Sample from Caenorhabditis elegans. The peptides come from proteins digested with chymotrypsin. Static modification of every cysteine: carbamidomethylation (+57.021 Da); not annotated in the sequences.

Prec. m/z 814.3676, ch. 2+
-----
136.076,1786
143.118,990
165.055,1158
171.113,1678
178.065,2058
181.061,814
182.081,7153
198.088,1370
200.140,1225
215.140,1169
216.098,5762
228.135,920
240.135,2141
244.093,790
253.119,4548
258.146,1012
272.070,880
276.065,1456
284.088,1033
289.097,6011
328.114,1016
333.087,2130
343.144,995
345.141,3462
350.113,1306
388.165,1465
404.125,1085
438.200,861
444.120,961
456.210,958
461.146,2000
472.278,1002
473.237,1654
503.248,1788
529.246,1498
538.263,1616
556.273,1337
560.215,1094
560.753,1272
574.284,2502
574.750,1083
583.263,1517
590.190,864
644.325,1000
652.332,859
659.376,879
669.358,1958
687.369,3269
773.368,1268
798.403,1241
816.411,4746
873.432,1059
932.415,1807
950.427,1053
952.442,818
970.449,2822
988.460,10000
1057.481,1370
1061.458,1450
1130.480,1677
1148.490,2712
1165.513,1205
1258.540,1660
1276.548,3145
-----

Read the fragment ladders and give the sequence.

With m/z 814.3676 and charge 2+, the precursor has a neutral mass of 1626.721 Da.

The b series goes from the N-terminus, and its starting value is a proton (1.007):
b2 216.098: +215.091 = possibly N + T, or Q + S (order not shown)
b3 345.141: +129.043 = E
b4 473.237: +128.096 = K
b5 574.284: +101.047 = T
b6 687.369: +113.085 = L/I
b7 816.411: +129.042 = E
b8 873.432: +57.021 = G
b9 988.460: +115.028 = D
b10 1148.490: +160.030 = C(+57.02)
b11 1276.548: +128.058 = Q
Remainder from the last b ion to MH+ minus water: 333.17 = a gap (residues unknown)

What the steps support is {215.091}EKTLEGDCQ{333.17}; they leave the rest open. L = Leu or Ile.

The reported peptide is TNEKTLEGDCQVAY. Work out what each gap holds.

215.091 Da is TN, whose residues add up to 215.091.
333.17 Da is VAY, whose residues add up to 333.169.
Its calculated mass is 1626.720 Da, and the precursor gives 1626.721.

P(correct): 0.99
Interpreted peaks: 136.076 is immonium Y; 143.118 is int(VA-CO); 171.113 is int(VA); 182.081 is y1; 198.088 is b2-H2O; 200.140 is int(QV-CO); 215.140 is int(TL); 216.098 is b2; 228.135 is int(QV); 240.135 is int(EK-H2O); 244.093 is int(NE); 253.119 is y2; 258.146 is int(EK); 276.065 is int(DC); 289.097 is int(CQ); 328.114 is b3-NH3; 333.087 is int(GDC); 345.141 is b3; 388.165 is int(CQV); 404.125 is int(DCQ); 456.210 is b4-NH3; 461.146 is int(GDCQ); 472.278 is int(EKTL); 473.237 is b4; 556.273 is b5-H2O; 574.284 is b5; 574.750 is b10++; 659.376 is a6; 669.358 is b6-H2O; 687.369 is b6; 798.403 is b7-H2O; 816.411 is b7; 873.432 is b8; 970.449 is b9-H2O; 988.460 is b9; 1130.480 is b10-H2O; 1148.490 is b10; 1258.540 is b11-H2O; 1276.548 is b11